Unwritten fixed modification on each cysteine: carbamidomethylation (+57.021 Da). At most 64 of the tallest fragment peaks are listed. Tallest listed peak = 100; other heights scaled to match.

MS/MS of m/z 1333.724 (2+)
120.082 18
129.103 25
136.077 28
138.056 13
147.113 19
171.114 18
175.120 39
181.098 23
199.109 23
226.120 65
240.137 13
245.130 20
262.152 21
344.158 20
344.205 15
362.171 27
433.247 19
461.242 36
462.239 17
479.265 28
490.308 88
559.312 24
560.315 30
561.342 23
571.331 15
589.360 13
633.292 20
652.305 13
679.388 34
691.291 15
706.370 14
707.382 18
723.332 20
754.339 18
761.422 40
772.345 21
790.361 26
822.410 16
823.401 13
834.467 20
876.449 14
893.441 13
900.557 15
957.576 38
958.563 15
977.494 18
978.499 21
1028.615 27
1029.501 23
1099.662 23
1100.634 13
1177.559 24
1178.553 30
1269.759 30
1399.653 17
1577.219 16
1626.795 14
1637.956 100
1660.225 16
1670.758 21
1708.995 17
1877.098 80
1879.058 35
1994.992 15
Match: VAGSSTSAEPAAPASLGLAAGPTILETVK
Assignment confidence: good, 90%
PTMs: none
Calculated monoisotopic mass: 2665.4174 Da
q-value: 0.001
Labelled peaks: 147.11 y1, 589.36 y5, 900.56 y8, 957.58 y9, 1028.62 y10, 1099.66 y11, 1269.76 y13, 1637.96 y17, 1709.00 y18, 1877.10 y20, 171.11 b2, 790.36 b9, 1029.50 b12, 129.10 y1-18, 772.35 b9-18, 226.12 int AGP, 240.14 int PAA

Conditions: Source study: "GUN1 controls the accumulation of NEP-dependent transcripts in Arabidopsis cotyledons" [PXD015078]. The analysed material came from Arabidopsis thaliana. Sample details: strain: Col-0; genotype: wild type; material: seedlings (cotyledons); treatment: none (no lincomycin); time: 6 days after sowing; extract: soluble protein fraction. Enzyme: trypsin. Measurements were performed with Q Exactive as the instrument.